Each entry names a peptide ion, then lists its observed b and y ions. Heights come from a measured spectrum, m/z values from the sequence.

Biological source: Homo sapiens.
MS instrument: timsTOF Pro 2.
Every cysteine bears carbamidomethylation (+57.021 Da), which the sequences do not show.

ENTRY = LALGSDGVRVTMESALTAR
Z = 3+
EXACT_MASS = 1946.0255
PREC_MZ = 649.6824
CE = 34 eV
Peak m/z,abundance,Ion
347.204,109,y3
355.234,86,b4
439.724,82,y8++
442.266,180,b5
460.288,172,y4
531.325,234,y5
535.304,43,b11++
617.832,187,y11++
618.357,320,y6
695.877,312,y13++
747.400,51,y7
753.391,207,y14++
796.907,164,y15++
825.417,999,y16++
878.440,222,y8
881.959,195,y17++
917.478,219,y18++
979.488,43,y9
//

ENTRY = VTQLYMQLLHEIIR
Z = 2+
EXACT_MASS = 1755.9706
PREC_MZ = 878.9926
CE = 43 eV
Peak m/z,abundance,Ion
288.203,344,y2
329.182,164,b3
401.287,786,y3
442.266,426,b4
530.330,999,y4
605.329,393,b5
667.389,573,y5
736.370,360,b6
780.473,524,y6
893.557,524,y7
977.512,704,b8
1021.615,442,y8
1090.597,328,b9
1152.656,344,y9
1315.719,442,y10
1428.803,180,y11
1469.782,819,b12
1556.862,377,y12
1582.866,508,b13
//

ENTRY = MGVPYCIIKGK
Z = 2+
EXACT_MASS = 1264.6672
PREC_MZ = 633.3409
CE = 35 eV
Peak m/z,abundance,Ion
189.069,534,b2
204.134,554,y2
288.138,119,b3
332.229,465,y3
445.313,317,y4
548.254,119,b5
558.397,722,y5
708.284,267,b6
718.428,554,y6
821.368,257,b7
881.491,198,y7
978.544,999,y8
1134.634,237,y10
//

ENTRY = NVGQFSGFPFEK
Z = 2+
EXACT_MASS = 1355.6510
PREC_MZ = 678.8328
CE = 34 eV
Peak m/z,abundance,Ion
214.119,194,b2
271.140,230,b3
276.155,225,y2
399.199,234,b4
423.224,270,y3
520.277,999,y4
633.299,45,b6
667.345,373,y5
724.366,454,y6
811.398,405,y7
958.467,437,y8
1086.526,54,y9
1143.547,675,y10
1242.615,50,y11
//

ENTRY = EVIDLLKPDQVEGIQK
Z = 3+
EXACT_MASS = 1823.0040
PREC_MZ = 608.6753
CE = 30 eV
Peak m/z,abundance,Ion
229.118,409,b2
275.171,560,y2
342.202,666,b3
445.277,363,y4
457.229,651,b4
507.267,636,y9++
570.313,166,b5
571.314,726,y10++
574.320,696,y5
627.856,151,y11++
673.388,515,y6
683.397,530,b6
684.398,348,y12++
741.912,999,y13++
798.454,848,y14++
839.457,379,b15++
847.988,166,y15++
916.473,696,y8
1013.526,666,y9
1141.621,500,y10
1151.631,590,b10
//